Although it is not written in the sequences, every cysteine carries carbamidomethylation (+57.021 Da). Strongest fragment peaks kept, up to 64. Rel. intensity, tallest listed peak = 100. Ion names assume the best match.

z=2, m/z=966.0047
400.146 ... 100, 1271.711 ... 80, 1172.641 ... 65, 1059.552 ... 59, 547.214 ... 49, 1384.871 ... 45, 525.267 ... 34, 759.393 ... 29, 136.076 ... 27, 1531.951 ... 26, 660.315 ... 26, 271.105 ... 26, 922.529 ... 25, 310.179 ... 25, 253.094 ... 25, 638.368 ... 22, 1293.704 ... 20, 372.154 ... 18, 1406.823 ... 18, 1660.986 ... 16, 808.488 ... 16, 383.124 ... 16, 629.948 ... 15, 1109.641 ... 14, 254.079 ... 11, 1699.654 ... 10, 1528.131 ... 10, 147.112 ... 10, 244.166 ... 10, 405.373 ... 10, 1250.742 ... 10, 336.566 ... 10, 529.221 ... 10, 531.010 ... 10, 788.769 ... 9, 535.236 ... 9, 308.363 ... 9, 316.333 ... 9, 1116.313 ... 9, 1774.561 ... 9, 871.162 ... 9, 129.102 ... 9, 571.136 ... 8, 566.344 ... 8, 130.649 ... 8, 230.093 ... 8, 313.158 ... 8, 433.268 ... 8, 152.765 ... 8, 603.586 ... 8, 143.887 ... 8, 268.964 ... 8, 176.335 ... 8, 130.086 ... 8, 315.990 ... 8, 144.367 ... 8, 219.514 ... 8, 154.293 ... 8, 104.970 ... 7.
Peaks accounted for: b3 (400.146), y11 (1271.711), y10 (1172.641), y9 (1059.552), b4 (547.214), y4 (525.267), Y immonium (136.076), b2 (271.105), y2 (310.179), b2-H2O (253.094), a3 (372.154), b2-NH3 (254.079), y1 (147.112), y1-H2O (129.102), y1-NH3 (130.086)
Plausible peptides: {"(ac)-NNEFIVIHNGIITNYK": 0.99}
Modified residues: acetylation on the N-terminus
Intensity explained: 49%
Bond coverage: 9 of 15

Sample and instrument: This sample is of Homo sapiens origin. The proteins were cleaved with trypsin. Fragment ions were generated by HCD.